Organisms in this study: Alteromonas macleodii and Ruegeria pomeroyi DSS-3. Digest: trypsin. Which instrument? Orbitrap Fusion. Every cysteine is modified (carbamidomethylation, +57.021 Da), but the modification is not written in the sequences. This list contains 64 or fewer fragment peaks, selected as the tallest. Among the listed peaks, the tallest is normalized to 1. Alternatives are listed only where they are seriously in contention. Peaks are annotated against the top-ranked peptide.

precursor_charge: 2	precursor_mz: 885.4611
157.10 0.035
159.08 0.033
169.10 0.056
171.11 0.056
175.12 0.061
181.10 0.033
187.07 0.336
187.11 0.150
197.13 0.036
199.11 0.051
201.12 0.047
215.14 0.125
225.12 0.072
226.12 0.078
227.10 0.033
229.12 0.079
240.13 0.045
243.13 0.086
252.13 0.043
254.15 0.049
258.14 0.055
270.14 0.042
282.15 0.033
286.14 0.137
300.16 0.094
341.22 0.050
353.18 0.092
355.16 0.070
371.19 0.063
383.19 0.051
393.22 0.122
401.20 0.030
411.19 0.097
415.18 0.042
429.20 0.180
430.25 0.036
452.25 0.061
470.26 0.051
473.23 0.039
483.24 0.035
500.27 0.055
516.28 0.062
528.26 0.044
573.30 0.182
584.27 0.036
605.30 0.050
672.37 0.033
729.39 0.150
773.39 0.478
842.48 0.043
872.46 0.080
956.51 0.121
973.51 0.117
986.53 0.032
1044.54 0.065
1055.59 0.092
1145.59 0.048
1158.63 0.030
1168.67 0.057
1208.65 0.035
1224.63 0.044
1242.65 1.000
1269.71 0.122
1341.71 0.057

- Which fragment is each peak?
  {"159.08": "int(GE-CO)", "169.10": "int(PA)", "171.11": "int(LG)", "175.12": "y1", "181.10": "int(PT-H2O)", "187.07": "int(GE)", "197.13": "int(VP)", "199.11": "int(PT)", "201.12": "int(TV)", "215.14": "a2", "225.12": "b2-H2O", "229.12": "int(EV)", "243.13": "b2", "252.13": "int(PTA-H2O)", "270.14": "int(PTA)", "282.15": "b3-H2O", "286.14": "int(GEV)", "300.16": "b3", "371.19": "int(PTAT)", "383.19": "int(GEVP)", "393.22": "y3", "401.20": "a4", "411.19": "b4-H2O", "429.20": "b4", "470.26": "int(PTATV)", "500.27": "a5", "528.26": "b5", "573.30": "y11^2", "605.30": "y5", "773.39": "y7", "872.46": "y8", "973.51": "y9", "1044.54": "y10", "1145.59": "y11", "1224.63": "y12-H2O", "1242.65": "y12", "1341.71": "y13"}

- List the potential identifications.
  - ELGEVPTATVPAPDFAR | 90%

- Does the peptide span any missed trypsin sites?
  Missed cleavages: none.

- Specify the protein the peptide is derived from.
  Thioesterase family protein (SPO0880, Q5LV22, Ruegeria pomeroyi), residues 109 to 125.

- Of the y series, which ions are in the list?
  y1, y3, y5, y7, y8, y9, y10, y11, y12 and y13.

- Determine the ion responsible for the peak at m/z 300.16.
  The peak at m/z 300.16 is assigned to b3, which represents the first 3 residues (ELG), charge 1+.